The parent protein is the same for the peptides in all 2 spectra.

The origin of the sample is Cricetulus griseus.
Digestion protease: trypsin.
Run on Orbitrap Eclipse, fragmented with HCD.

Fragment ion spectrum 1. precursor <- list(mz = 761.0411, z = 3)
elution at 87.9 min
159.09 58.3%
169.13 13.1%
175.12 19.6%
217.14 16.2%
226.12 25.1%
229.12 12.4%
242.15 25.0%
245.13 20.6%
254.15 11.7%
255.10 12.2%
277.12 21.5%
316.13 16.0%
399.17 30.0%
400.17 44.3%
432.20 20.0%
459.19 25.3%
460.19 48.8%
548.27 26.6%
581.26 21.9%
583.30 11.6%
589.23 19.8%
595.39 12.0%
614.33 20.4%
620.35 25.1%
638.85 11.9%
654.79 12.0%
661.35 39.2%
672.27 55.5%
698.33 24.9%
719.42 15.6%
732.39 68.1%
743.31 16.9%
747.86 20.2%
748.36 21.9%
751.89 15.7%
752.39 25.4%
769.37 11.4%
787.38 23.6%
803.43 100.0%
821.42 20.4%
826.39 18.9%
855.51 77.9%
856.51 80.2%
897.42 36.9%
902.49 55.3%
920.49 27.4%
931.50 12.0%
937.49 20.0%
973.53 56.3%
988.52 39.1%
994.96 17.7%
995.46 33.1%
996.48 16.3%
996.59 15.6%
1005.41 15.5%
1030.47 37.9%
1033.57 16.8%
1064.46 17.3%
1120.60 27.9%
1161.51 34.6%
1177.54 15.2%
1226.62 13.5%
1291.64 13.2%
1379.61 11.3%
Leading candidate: IQSSLEEENMFAVAAINASEK
Posterior probability: 0.99
Labelled peaks:
m/z 242.15: b2
m/z 548.27: y5
m/z 661.35: y6
m/z 732.39: y7
m/z 747.86: y14²⁺
m/z 748.36: y14²⁺ M+1
m/z 769.37: b7-H2O
m/z 787.38: b7
m/z 803.43: y8
m/z 902.49: y9
m/z 973.53: y10
m/z 1030.47: b9
m/z 1120.60: y11
m/z 1161.51: b10
m/z 1379.61: b12

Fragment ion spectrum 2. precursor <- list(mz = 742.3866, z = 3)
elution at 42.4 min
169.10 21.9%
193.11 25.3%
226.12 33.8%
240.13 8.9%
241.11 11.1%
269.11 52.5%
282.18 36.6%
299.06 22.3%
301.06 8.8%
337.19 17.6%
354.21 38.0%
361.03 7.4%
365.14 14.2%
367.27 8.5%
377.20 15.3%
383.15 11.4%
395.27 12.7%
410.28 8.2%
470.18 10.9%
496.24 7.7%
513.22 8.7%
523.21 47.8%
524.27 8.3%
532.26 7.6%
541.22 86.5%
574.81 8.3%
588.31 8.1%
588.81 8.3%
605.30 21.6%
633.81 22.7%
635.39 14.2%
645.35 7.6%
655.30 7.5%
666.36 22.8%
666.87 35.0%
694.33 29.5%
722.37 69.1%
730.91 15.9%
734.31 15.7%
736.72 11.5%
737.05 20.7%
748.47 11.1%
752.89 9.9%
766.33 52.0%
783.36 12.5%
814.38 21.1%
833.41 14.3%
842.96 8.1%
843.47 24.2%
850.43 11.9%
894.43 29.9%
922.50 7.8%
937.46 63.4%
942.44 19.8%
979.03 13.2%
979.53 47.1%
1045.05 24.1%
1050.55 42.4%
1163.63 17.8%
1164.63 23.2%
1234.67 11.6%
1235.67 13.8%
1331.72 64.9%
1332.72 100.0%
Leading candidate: HMNSAPQKPALISQPTFTEK
Posterior probability: 0.99
Labelled peaks:
m/z 169.10: int(AP)
m/z 226.12: int(PQ)
m/z 241.11: a2
m/z 269.11: b2
m/z 282.18: int(PAL)
m/z 354.21: int(PQK)
m/z 365.14: b3-H2O
m/z 377.20: y3
m/z 383.15: b3
m/z 395.27: int(PALI)
m/z 410.28: int(KPAL)
m/z 470.18: b4
m/z 496.24: b9²⁺
m/z 513.22: a5
m/z 523.21: b5-H2O
m/z 524.27: y4
m/z 541.22: b5
m/z 588.31: b11²⁺
m/z 588.81: b11²⁺ M+1
m/z 635.39: int(PQKPAL)
m/z 666.36: y12²⁺
m/z 666.87: y12²⁺ M+1
m/z 722.37: y6
m/z 736.72: p-NH3³⁺
m/z 737.05: p-NH3³⁺ M+1
m/z 766.33: b7
m/z 833.41: y7-NH3
m/z 842.96: y15²⁺
m/z 850.43: y7
m/z 894.43: b8
m/z 937.46: y8
m/z 979.03: y18²⁺
m/z 1050.55: y9
m/z 1163.63: y10
m/z 1164.63: y10 M+1
m/z 1234.67: y11
m/z 1235.67: y11 M+1
m/z 1331.72: y12
m/z 1332.72: y12 M+1

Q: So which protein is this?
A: Nuclear pore complex protein (Nup107, G3GY25).

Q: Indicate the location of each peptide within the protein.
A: IQSSLEEENMFAVAAINASEK (236-256), HMNSAPQKPALISQPTFTEK (772-791).

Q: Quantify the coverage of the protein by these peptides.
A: In residues: 41 of 931, or 4%.